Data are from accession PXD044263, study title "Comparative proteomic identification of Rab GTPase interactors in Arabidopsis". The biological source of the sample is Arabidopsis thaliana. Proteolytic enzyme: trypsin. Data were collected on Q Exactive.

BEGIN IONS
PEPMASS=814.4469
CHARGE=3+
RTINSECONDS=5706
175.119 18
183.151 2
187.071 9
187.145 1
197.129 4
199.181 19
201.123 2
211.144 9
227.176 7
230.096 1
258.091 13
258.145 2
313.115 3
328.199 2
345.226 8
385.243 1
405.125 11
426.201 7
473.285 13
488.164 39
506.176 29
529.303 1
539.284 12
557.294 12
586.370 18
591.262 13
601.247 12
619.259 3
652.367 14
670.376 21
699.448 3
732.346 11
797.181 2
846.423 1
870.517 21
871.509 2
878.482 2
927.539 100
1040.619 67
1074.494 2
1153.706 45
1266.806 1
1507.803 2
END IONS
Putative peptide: LLGDGTIPC[+57.0215]M[+15.9949]TIILGGNLIQGLR, probability 99%
Precursor error: +0.3 ppm; Neutral mass: 2440.319 Da
Fragment annotation:
- y9, 927.539
- y10, 1040.619
- y11, 1153.706
- internal-PC[+57.0215]M[+15.9949]T, 506.176
- y8, 870.517
- b7, 670.376
- a2, 199.181
- y1, 175.119
- y5, 586.370
- b7-H2O, 652.367
- y4, 473.285
- internal-PC[+57.0215], 258.091
- b6-H2O, 539.284
- b6, 557.294
- internal-PC[+57.0215]M[+15.9949]TII, 732.346
- internal-PC[+57.0215]M[+15.9949], 405.125
- internal-IP, 211.144
- y3, 345.226
- b2, 227.176
- internal-PC[+57.0215]M[+15.9949]TI, 619.259
- y6, 699.448
- y3-NH3, 328.199
- internal-IP-CO, 183.151
- b10, 1074.494
- y12, 1266.806
- internal-PC[+57.0215]-CO, 230.096